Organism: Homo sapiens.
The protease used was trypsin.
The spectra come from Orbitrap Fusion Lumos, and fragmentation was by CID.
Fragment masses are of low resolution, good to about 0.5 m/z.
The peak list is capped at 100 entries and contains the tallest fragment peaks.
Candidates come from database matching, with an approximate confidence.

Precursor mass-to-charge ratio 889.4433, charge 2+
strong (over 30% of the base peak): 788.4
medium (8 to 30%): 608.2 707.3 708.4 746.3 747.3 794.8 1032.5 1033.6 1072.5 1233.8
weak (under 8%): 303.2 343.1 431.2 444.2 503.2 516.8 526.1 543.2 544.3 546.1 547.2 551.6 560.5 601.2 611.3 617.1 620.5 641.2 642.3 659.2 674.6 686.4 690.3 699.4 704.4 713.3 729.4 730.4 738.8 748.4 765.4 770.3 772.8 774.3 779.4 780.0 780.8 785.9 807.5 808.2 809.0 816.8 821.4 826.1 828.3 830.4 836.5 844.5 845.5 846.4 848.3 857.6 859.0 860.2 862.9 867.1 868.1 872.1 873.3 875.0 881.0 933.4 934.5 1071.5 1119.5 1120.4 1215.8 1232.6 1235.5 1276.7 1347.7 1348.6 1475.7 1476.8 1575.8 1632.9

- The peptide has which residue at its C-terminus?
  The residue is glutamine (Q).

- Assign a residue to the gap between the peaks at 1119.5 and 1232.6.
  Subtraction gives 113.1, which matches the residue mass of leucine or isoleucine (L/I) (113.1).

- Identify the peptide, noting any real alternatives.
  [TMT6plex]-AENYPEVSIDQVGQ
Confidence: high, 99%

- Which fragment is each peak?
  303.2 is y3; 546.1 is y5; 746.3 is y7; 845.5 is y8; 1071.5 is y10; 1348.6 is y12; 544.3 is b3; 707.3 is b4; 933.4 is b6; 1032.5 is b7; 1119.5 is b8; 1232.6 is b9; 1347.7 is b10; 846.4 is y8+i